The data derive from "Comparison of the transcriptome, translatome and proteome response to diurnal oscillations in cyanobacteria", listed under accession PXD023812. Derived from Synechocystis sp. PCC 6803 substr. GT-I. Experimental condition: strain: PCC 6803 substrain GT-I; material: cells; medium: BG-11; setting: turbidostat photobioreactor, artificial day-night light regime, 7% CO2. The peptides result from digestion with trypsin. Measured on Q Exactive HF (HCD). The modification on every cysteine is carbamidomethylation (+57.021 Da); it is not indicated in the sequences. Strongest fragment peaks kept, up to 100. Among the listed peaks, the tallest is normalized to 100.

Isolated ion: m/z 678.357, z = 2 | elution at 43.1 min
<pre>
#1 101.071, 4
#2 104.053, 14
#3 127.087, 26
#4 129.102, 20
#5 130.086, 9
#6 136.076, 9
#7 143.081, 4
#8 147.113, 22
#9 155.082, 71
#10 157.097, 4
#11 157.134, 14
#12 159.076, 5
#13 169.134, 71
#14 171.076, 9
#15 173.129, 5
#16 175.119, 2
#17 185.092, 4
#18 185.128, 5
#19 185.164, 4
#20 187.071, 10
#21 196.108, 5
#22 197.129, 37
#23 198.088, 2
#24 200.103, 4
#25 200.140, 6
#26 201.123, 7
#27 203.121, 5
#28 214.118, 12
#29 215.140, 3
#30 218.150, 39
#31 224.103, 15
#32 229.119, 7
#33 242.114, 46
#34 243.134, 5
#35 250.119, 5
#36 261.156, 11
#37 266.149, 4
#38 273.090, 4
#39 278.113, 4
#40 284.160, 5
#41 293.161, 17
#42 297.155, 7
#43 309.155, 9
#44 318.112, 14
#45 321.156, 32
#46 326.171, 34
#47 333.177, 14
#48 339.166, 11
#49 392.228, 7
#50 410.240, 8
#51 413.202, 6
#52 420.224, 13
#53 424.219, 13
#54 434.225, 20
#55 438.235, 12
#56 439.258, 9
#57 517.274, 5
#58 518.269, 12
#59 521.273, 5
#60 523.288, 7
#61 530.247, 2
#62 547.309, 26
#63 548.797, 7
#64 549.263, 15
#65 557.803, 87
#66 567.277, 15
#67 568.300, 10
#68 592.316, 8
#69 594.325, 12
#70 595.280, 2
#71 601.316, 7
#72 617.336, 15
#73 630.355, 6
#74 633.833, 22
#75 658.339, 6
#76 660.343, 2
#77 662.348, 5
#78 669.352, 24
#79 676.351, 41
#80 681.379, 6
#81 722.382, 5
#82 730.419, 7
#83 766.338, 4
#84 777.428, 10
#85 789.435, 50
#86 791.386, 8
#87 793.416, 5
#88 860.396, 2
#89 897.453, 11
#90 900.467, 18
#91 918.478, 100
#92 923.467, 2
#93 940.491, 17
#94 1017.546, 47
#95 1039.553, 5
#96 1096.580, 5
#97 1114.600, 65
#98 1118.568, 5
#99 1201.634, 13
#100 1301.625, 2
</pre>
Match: (+26)-AGSPVEIELTDAK
Probability: 80%
Ion assignments: a2 127.087, y1-H2O 129.102, y1-NH3 130.086, y1 147.113, b2 155.082, internal SP-CO 157.097, internal DA-CO 159.076, internal PV-CO 169.134, internal SP 185.092, internal DA 187.071, internal PV 197.129, y2-H2O 200.140, y2-NH3 201.123, a3 214.118, internal LT 215.140, y2 218.150, b3-H2O 224.103, internal VE 229.119, b3 242.114, internal EI 243.134, internal SPV-H2O 266.149, internal SPV 284.160, b4-H2O 321.156, internal PVE 326.171, y3 333.177, b4 339.166, a5 410.240, internal SPVE 413.202, b5-H2O 420.224, y4 434.225, b5 438.235, internal PVEI 439.258, y5 547.309, y10-H2O++ 548.797, b6-H2O 549.263, y10++ 557.803, b6 567.277, internal PVEIE 568.300, y11-H2O++ 592.316, y11++ 601.316, y6-H2O 658.339, b7-H2O 662.348, prec-H2O++ 669.352, y6 676.351, internal PVEIEL 681.379, y7 789.435, b8-H2O 791.386, y8-H2O 900.467, y8 918.478, y9 1017.546, y10-H2O 1096.580, y10 1114.600, y11 1201.634